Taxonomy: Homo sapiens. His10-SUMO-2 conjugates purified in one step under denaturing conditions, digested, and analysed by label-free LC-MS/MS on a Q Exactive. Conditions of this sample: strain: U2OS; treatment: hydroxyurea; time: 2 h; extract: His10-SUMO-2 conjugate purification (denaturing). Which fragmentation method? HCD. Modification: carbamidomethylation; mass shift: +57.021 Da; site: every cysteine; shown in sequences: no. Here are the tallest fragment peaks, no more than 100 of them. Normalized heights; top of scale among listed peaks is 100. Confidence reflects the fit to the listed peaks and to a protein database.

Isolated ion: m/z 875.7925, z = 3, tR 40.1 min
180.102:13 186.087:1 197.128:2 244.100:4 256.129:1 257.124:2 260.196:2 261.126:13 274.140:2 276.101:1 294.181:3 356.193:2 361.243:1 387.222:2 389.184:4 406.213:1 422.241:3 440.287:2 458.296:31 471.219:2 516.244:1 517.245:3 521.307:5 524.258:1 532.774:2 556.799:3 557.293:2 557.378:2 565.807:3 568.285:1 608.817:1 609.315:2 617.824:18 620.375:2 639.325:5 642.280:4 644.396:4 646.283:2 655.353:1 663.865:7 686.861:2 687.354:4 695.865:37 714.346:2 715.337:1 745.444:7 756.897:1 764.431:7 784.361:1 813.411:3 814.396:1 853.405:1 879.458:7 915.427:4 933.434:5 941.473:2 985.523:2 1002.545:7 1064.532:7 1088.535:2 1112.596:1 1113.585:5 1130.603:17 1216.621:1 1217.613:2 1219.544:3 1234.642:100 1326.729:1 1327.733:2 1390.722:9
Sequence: [Acetyl]-GVKTENDHINLKVAGQDGSVVQFK
P(correct): 90%
Precursor mass error: -0.1 ppm; Source protein: Small ubiquitin-related modifier 3 (SUMO3, P55854); Protein positions: 9-32; Taxon: Homo sapiens; Neutral mass: 2624.356 Da; Order not fixed by the main ion series: G1-E5, N6-K12, G15-Q16, G18-S19, F23-K24
Matched peaks: 186.087 = int(GQ) | 257.124 = int(AGQ) | 294.181 = y2 | 356.193 = int(VAGQ) | 422.241 = y3 | 521.307 = y4 | 524.258 = y10-NH3^2 | 532.774 = y10^2 | 557.293 = b5 | 568.285 = y11^2 | 608.817 = y12-H2O^2 | 609.315 = y12-NH3^2 | 617.824 = y12^2 | 620.375 = y5 | 687.354 = b12-H2O^2 | 764.431 = y7 | 879.458 = y8 | 1064.532 = y10 | 1216.621 = y12-H2O | 1217.613 = y12-NH3 | 1234.642 = y12